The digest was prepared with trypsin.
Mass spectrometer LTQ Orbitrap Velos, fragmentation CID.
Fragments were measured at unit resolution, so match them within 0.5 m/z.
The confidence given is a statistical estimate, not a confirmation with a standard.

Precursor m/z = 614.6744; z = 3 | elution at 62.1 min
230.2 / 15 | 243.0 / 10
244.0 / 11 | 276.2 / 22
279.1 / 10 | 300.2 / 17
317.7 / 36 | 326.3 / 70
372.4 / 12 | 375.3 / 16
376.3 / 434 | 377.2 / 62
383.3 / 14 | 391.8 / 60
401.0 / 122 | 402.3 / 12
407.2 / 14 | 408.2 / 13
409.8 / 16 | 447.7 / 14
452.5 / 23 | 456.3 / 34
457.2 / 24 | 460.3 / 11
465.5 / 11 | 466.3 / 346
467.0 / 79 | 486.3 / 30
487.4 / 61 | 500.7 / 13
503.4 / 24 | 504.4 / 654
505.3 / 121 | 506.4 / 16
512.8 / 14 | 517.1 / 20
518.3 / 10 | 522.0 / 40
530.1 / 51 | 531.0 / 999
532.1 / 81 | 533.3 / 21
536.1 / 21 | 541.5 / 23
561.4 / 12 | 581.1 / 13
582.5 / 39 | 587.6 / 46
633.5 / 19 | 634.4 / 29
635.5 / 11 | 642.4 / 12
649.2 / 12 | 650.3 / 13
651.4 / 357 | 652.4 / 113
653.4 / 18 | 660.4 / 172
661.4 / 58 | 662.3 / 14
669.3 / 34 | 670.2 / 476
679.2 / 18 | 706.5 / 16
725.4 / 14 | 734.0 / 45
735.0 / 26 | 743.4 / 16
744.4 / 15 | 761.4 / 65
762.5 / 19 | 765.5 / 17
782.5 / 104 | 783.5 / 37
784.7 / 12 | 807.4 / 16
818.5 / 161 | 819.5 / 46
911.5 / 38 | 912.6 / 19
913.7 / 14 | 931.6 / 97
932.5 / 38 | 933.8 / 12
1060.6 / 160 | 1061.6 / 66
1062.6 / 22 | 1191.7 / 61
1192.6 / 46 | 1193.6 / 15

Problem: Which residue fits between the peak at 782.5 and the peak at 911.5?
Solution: The residue mass of glutamate (E) is 129.0, which matches the gap of 129.0.

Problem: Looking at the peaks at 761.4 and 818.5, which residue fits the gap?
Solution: Subtraction gives 57.1, which matches the residue mass of glycine (G) (57.0).

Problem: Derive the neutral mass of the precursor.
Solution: 1841.001 Da, from (m/z − 1.00728) × 3.

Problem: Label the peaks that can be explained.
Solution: {"376.3": "y1 +K[TMT6plex]", "504.4": "y2 +Q", "651.4": "y3 +F", "326.3": "y3++", "782.5": "y4 +M", "391.8": "y4++", "911.5": "y5 +E", "456.3": "y5++", "541.5": "y7++ +GI", "660.4": "b4", "761.4": "b5 +T", "818.5": "b6 +G", "931.6": "b7 +I", "466.3": "b7++", "1060.6": "b8 +E", "531.0": "b8++", "1191.7": "b9 +M", "670.2": "b10++ +F", "486.3": "y2-H2O", "487.4": "y2-NH3", "634.4": "y3-NH3", "401.0": "b6-H2O++", "522.0": "b8-H2O++", "377.2": "y1 13C", "505.3": "y2 13C", "635.5": "y3-NH3 13C", "652.4": "y3 13C", "661.4": "b4 13C", "762.5": "b5 13C", "783.5": "y4 13C", "819.5": "b6 13C", "912.6": "y5 13C", "932.5": "b7 13C", "1061.6": "b8 13C", "1192.6": "b9 13C"}

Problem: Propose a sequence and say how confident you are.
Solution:
- [TMT6plex]-ETTVTGIEMFQK[TMT6plex] [confident, 99%]

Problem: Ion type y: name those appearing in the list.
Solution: y1, y2, y3, y4, y5 and y7.